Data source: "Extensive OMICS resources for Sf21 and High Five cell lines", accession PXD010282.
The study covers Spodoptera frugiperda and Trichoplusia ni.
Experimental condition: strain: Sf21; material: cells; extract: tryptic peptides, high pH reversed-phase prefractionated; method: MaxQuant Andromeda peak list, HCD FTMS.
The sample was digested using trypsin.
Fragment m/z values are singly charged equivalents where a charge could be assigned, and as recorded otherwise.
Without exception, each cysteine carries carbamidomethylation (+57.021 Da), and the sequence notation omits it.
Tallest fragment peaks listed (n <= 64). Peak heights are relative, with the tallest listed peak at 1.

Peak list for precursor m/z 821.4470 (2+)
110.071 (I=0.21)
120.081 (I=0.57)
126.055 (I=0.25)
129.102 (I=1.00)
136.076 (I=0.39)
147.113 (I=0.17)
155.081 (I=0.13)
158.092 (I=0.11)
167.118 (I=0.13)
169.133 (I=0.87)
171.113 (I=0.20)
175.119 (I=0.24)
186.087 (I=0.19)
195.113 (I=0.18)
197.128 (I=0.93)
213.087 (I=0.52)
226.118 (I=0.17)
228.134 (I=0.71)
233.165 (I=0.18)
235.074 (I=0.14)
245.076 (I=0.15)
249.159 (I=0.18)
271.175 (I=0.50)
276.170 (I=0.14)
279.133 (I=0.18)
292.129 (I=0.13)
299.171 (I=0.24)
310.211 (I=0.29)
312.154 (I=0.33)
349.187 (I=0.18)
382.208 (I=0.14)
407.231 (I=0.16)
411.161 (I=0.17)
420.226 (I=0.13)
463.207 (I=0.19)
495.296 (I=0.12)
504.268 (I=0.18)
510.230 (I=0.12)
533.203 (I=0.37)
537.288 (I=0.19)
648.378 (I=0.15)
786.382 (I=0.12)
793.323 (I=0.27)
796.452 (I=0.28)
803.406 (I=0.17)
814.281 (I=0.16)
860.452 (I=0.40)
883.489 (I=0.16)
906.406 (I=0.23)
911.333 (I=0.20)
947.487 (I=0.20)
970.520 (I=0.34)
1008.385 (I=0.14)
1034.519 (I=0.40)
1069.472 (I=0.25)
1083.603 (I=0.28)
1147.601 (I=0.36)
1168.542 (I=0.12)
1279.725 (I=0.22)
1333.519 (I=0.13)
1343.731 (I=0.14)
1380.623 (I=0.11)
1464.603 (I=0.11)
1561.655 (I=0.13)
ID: IGGAPVLSSPDLQM(ox)LK
Confidence in the match: confident
Next best: n/a
Modified residues: oxidation on M14 | Elemental formula: C72H124N18O23S | Calculated monoisotopic mass: 1640.8807 Da | Share of listed intensity explained: 37% | Backbone bonds with an ion: 10 of 15 | Measured neutral mass: 1640.879 Da | Order taken from the database: I1-G2, P5-V6, P10-D11, L12-Q13, M14-L15
Interpreted peaks:
110.071 (I=0.21) (unassigned)
120.081 (I=0.57) (unassigned)
126.055 (I=0.25) (unassigned)
129.102 (I=1.00) (y1-H2O)
136.076 (I=0.39) (unassigned)
147.113 (I=0.17) (y1)
155.081 (I=0.13) (unassigned)
158.092 (I=0.11) (unassigned)
167.118 (I=0.13) (unassigned)
169.133 (I=0.87) (unassigned)
171.113 (I=0.20) (b2)
175.119 (I=0.24) (unassigned)
186.087 (I=0.19) (unassigned)
195.113 (I=0.18) (unassigned)
197.128 (I=0.93) (unassigned)
213.087 (I=0.52) (unassigned)
226.118 (I=0.17) (unassigned)
228.134 (I=0.71) (b3)
233.165 (I=0.18) (unassigned)
235.074 (I=0.14) (unassigned)
245.076 (I=0.15) (unassigned)
249.159 (I=0.18) (unassigned)
271.175 (I=0.50) (a4)
276.170 (I=0.14) (unassigned)
279.133 (I=0.18) (unassigned)
292.129 (I=0.13) (unassigned)
299.171 (I=0.24) (b4)
310.211 (I=0.29) (unassigned)
312.154 (I=0.33) (unassigned)
349.187 (I=0.18) (unassigned)
382.208 (I=0.14) (unassigned)
407.231 (I=0.16) (y3)
411.161 (I=0.17) (unassigned)
420.226 (I=0.13) (unassigned)
463.207 (I=0.19) (unassigned)
495.296 (I=0.12) (b6)
504.268 (I=0.18) (unassigned)
510.230 (I=0.12) (unassigned)
533.203 (I=0.37) (unassigned)
537.288 (I=0.19) (unassigned)
648.378 (I=0.15) (y5)
786.382 (I=0.12) (unassigned)
793.323 (I=0.27) (unassigned)
796.452 (I=0.28) (y7-CH4SO)
803.406 (I=0.17) (unassigned)
814.281 (I=0.16) (unassigned)
860.452 (I=0.40) (y7)
883.489 (I=0.16) (y8-CH4SO)
906.406 (I=0.23) (unassigned)
911.333 (I=0.20) (unassigned)
947.487 (I=0.20) (y8)
970.520 (I=0.34) (y9-CH4SO)
1008.385 (I=0.14) (unassigned)
1034.519 (I=0.40) (y9)
1069.472 (I=0.25) (unassigned)
1083.603 (I=0.28) (y10-CH4SO)
1147.601 (I=0.36) (y10)
1168.542 (I=0.12) (unassigned)
1279.725 (I=0.22) (y12-CH4SO)
1333.519 (I=0.13) (unassigned)
1343.731 (I=0.14) (y12)
1380.623 (I=0.11) (unassigned)
1464.603 (I=0.11) (unassigned)
1561.655 (I=0.13) (unassigned)